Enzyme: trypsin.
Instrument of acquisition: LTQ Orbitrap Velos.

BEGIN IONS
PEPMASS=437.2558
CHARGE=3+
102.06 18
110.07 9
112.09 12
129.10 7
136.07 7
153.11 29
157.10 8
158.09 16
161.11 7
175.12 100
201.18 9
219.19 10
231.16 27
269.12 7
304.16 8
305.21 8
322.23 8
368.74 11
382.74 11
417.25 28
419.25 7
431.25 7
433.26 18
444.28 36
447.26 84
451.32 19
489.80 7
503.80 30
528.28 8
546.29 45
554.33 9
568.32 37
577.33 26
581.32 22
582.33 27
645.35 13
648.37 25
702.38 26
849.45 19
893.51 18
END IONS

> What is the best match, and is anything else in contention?
(+304.21)-RFGVELER [99%]

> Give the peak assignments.
immonium E (102.06), immonium R-NH3 (112.09), GV-CO internal (129.10), GV internal (157.10), y1-NH3 (158.09), y1 (175.12), b1^2 (231.16), y2 (304.16), intact tag (305.21), b4^2 (382.74), y3 (417.25), precursor-H2O^3 (431.25), b5^2 (447.26), b6^2 (503.80), y4-H2O (528.28), y4 (546.29), b7^2 (568.32), y5 (645.35), b3-NH3 (648.37), y6 (702.38), y7 (849.45), b5 (893.51)

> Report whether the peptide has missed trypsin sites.
Uncut after R1; total 1.